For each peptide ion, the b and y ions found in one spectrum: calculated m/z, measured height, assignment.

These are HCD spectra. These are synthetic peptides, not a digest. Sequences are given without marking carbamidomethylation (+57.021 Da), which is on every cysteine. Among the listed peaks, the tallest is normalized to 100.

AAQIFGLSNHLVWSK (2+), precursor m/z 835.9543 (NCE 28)
147.113 : 30 "y1"
234.145 : 30 "y2"
271.140 : 88 "b3"
384.224 : 26 "b4"
420.224 : 34 "y3"
519.293 : 18 "y4"
531.293 : 11 "b5"
588.314 : 9 "b6"
644.346 : 22 "y11++"
700.888 : 100 "y12++"
701.398 : 22 "b7"
764.917 : 11 "y13++"
769.436 : 9 "y6"
883.478 : 11 "y7"
970.510 : 37 "y8"
1140.616 : 69 "y10"
1152.616 : 13 "b11"
1251.684 : 35 "b12"
1287.684 : 73 "y11"
1400.769 : 13 "y12"

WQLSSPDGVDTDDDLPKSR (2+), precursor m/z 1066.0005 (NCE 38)
175.119 : 15 "y1"
262.151 : 10 "y2"
315.145 : 92 "b2"
390.246 : 4 "y3"
428.229 : 16 "b3"
487.299 : 59 "y4"
515.261 : 3 "b4"
581.273 : 1 "y10++"
600.383 : 100 "y5"
602.293 : 1 "b5"
659.318 : 1 "y12++"
715.410 : 35 "y6"
765.358 : 8 "y14++"
808.874 : 1 "y15++"
830.437 : 25 "y7"
945.464 : 8 "y8"
1046.511 : 32 "y9"
1161.538 : 20 "y10"
1260.607 : 2 "y11"
1301.564 : 1 "b12"
1317.628 : 28 "y12"
1432.655 : 5 "y13"
1529.708 : 17 "y14"
1616.740 : 3 "y15"
1703.772 : 3 "y16"
1816.856 : 2 "y17"

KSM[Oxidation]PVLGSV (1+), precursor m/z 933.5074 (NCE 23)
363.170 : 28 "b3"
559.291 : 53 "b5"
571.345 : 77 "y6"
672.375 : 100 "b6"
718.380 : 18 "y7"
729.396 : 36 "b7"
805.412 : 22 "y8"
816.428 : 33 "b8"

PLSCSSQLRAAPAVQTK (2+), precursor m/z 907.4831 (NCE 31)
147.113 : 14 "y1"
211.144 : 15 "b2"
248.160 : 44 "y2"
376.219 : 45 "y3"
475.287 : 25 "y4"
586.298 : 8 "b11++"
643.377 : 69 "y6"
670.343 : 51 "b13++"
719.877 : 36 "b14++"
760.329 : 22 "b7"
783.906 : 69 "b15++"
802.415 : 55 "y15++"
834.430 : 31 "b16++"
858.957 : 12 "y16++"
1171.589 : 100 "b11"
1269.727 : 12 "y12"
1339.679 : 13 "b13"
1356.759 : 12 "y13"
1438.747 : 65 "b14"
1566.806 : 31 "b15"
1603.822 : 10 "y15"

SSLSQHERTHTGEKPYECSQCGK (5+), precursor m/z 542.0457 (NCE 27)
147.113 : 3 "y1"
175.071 : 100 "b2"
204.134 : 5 "y2"
288.155 : 2 "b3"
364.165 : 12 "y3"
370.147 : 5 "y6++"
375.187 : 2 "b4"
388.523 : 3 "b10+++"
422.206 : 4 "b11+++"
492.223 : 10 "y4"
515.222 : 17 "y13+++"
564.726 : 10 "y9++"
579.255 : 25 "y5"
582.281 : 13 "b10++"
646.625 : 5 "y16+++"
656.645 : 4 "b17+++"
689.639 : 11 "y17+++"
693.295 : 5 "y11++"
709.989 : 9 "b18+++"
721.806 : 15 "y12++"
735.325 : 20 "y18+++"
739.286 : 18 "y6"
772.329 : 14 "y13++"
778.011 : 9 "y19+++"
807.022 : 7 "y20+++"
868.329 : 3 "y7"

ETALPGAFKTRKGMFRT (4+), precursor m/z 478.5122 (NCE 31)
120.066 : 5 "y1"
231.098 : 1 "b2"
276.167 : 1 "y2"
370.200 : 2 "y6++"
415.219 : 1 "b4"
423.235 : 1 "y3"
424.573 : 1 "y10+++"
448.250 : 1 "y7++"
448.252 : 1 "y11+++"
467.259 : 6 "y12+++"
498.774 : 2 "y8++"
499.610 : 100 "y13+++"
537.305 : 6 "y14+++"
560.984 : 1 "y15+++"
562.821 : 3 "y9++"
597.994 : 1 "b16+++"
636.356 : 4 "y10++"
671.874 : 4 "y11++"
700.385 : 12 "y12++"
739.392 : 1 "y6"
748.911 : 12 "y13++"